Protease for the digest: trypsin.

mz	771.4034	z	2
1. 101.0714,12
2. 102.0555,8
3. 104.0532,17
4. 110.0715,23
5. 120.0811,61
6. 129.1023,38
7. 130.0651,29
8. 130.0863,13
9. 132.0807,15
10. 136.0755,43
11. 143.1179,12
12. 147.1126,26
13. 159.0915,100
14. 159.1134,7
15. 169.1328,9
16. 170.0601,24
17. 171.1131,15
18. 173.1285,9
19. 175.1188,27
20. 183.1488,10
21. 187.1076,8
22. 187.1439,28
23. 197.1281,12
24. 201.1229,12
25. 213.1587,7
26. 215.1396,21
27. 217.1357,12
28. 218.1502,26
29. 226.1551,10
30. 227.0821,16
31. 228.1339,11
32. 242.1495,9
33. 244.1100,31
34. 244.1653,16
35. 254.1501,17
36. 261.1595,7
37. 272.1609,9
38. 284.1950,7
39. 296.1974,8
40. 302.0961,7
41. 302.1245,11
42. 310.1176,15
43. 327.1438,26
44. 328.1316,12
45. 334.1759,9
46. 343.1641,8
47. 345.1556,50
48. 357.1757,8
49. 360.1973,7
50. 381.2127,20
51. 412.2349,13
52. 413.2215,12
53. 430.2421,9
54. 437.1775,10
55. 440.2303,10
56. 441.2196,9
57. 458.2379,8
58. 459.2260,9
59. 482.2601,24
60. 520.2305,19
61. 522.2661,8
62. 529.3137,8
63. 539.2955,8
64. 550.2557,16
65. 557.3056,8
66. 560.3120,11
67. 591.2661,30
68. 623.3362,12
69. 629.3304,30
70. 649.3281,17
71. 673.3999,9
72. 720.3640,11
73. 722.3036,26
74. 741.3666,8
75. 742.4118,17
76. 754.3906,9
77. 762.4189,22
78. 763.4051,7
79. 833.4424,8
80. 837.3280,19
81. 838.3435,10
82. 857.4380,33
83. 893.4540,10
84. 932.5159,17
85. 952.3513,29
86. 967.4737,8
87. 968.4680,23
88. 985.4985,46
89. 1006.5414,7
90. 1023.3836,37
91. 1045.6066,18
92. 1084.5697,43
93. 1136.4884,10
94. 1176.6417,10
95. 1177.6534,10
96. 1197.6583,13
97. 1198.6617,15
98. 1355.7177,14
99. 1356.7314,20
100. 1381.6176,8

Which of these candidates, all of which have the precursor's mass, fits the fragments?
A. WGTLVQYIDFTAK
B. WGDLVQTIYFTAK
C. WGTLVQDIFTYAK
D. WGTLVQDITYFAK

Answer C: WGTLVQDIFTYAK. The matched b and y ions number 11 for A, 6 for B, 15 for C and 13 for D.

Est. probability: 0.99
Matched peaks: 147.11 (y1+) | 218.15 (y2+) | 381.21 (y3+) | 482.26 (y4+) | 629.33 (y5+) | 742.41 (y6+) | 857.44 (y7+) | 985.50 (y8+) | 1084.57 (y9+) | 1197.66 (y10+) | 1355.72 (y12+) | 244.11 (b2+) | 345.16 (b3+) | 458.24 (b4+) | 557.31 (b5+) | 129.10 (y1-H2O+) | 130.09 (y1-NH3+) | 201.12 (y2-NH3+) | 968.47 (y8-NH3+) | 327.14 (b3-H2O+) | 440.23 (b4-H2O+) | 539.30 (b5-H2O+) | 430.24 (a4+) | 529.31 (a5+) | 187.14 (TL-CO internal) | 197.13 (TL-H2O internal) | 213.16 (LV internal) | 215.14 (TL internal) | 228.13 (VQ internal) | 254.15 (GTL-H2O internal) | 261.16 (IF internal) | 272.16 (GTL internal) | 357.18 (QDI internal) | 101.07 (imm Q) | 120.08 (imm F) | 136.08 (imm Y) | 159.09 (imm W) | 1198.66 (y10+ isotope) | 1356.73 (y12+ isotope)